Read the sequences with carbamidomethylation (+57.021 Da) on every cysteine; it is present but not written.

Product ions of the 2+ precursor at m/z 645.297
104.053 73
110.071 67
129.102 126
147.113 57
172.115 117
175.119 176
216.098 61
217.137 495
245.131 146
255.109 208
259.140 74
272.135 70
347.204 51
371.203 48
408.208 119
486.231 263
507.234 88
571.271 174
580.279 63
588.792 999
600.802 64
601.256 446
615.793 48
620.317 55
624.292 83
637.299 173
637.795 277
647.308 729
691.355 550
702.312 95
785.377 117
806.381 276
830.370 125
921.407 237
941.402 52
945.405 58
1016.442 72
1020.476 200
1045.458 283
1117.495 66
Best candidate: MLSQQMYSSSK 99%
PTMs: none
Elemental formula: C53H88N14O19S2
Calculated mass: 1288.5792 Da
Observed mass: 1288.579 Da
Ions assigned:
a2: 217.137
y9: 1045.458
y5: 571.271
b2: 245.131
y1-H2O: 129.102
y7: 830.370
y4: 408.208
y6: 702.312
imm M: 104.053
y1: 147.113
y8-NH3: 941.402

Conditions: The specimen is from Prevotella intermedia ATCC 25611 = DSM 20706. Sample conditions: strain: ATCC 25611. Protease for the digest: trypsin. Source instrument: Orbitrap Fusion Lumos.